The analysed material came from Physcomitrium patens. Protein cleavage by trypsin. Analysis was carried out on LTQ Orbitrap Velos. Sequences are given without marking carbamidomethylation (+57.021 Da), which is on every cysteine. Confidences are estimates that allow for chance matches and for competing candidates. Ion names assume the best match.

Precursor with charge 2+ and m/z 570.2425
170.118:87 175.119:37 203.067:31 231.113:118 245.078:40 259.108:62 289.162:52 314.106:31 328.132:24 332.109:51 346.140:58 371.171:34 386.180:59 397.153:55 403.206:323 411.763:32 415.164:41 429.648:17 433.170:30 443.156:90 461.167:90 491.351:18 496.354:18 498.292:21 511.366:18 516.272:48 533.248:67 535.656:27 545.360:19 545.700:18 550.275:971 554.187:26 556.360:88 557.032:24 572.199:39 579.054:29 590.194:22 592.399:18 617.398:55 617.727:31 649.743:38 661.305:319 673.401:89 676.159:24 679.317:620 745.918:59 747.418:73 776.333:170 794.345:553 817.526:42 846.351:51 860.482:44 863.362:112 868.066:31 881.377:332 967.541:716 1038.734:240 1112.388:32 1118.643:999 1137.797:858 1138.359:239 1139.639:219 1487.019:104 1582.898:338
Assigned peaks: 175.119 y1 | 203.067 internal SD | 231.113 a2 | 245.078 internal DE | 259.108 b2 | 289.162 y2 | 328.132 b3-H2O | 332.109 internal SDE | 346.140 b3 | 386.180 y3-NH3 | 403.206 y3 | 433.170 a4 | 443.156 b4-H2O | 461.167 b4 | 533.248 y4-NH3 | 550.275 y4 | 572.199 b5-H2O | 661.305 y5-H2O | 679.317 y5 | 776.333 y6-H2O | 794.345 y6 | 863.362 y7-H2O | 881.377 y7
Match: [Gln->pyro-Glu]-QFSDEFNNR, confident, 99%
Modifications: cyclisation to pyroglutamate on the N-terminus | Formula: C49H66N14O18 | Theoretical neutral mass: 1138.4680 Da | Explained intensity: 46% | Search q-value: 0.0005 | Protein's organism: Physcomitrium patens | Residues the ladder does not order: Q1-F2